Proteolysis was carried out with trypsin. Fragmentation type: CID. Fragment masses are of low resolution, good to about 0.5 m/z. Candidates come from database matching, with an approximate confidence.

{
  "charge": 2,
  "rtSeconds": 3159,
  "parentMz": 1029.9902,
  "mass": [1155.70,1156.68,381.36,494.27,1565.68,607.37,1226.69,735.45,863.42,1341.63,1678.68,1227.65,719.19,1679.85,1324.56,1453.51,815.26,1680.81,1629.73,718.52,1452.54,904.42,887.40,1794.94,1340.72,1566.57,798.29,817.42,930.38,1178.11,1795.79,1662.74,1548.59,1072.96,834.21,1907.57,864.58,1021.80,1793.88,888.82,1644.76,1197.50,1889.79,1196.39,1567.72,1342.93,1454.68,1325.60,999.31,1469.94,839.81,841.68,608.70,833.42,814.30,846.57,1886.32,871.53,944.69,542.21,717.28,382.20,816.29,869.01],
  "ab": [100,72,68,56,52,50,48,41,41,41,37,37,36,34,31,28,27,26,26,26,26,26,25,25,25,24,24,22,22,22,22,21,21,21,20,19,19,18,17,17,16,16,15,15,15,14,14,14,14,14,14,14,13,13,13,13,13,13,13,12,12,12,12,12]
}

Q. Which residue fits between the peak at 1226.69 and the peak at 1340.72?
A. The separation is 114.03, consistent with asparagine (N) at residue mass 114.04.

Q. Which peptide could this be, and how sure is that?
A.
  AETEC[Carbamidomethyl]QNAEYQQLLDIK[Label:13C(6)] (high)

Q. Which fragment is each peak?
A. 381.36 is y(3), 494.27 is y(4), 607.37 is y(5), 735.45 is y(6), 863.42 is y(7), 1155.70 is y(9), 1226.69 is y(10), 1340.72 is y(11), 719.19 is b(6), 833.42 is b(7), 904.42 is b(8), 1196.39 is b(10), 1324.56 is b(11), 1452.54 is b(12), 1565.68 is b(13), 1678.68 is b(14), 1793.88 is b(15), 718.52 is y(6)-17, 846.57 is y(7)-17, 815.26 is b(7)-18, 887.40 is b(8)-17, 1548.59 is b(13)-17, 1889.79 is b(16)-17, 382.20 is y(3)+i, 864.58 is y(7)+i, 1156.68 is y(9)+i, 1227.65 is y(10)+i, 1325.60 is b(11)+i, 1453.51 is b(12)+i, 1566.57 is b(13)+i, 1679.85 is b(14)+i

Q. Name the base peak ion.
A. The ion y(9) gives the peak at m/z 1155.70; it corresponds to the last 9 residues (EYQQLLDIK), charge 1+.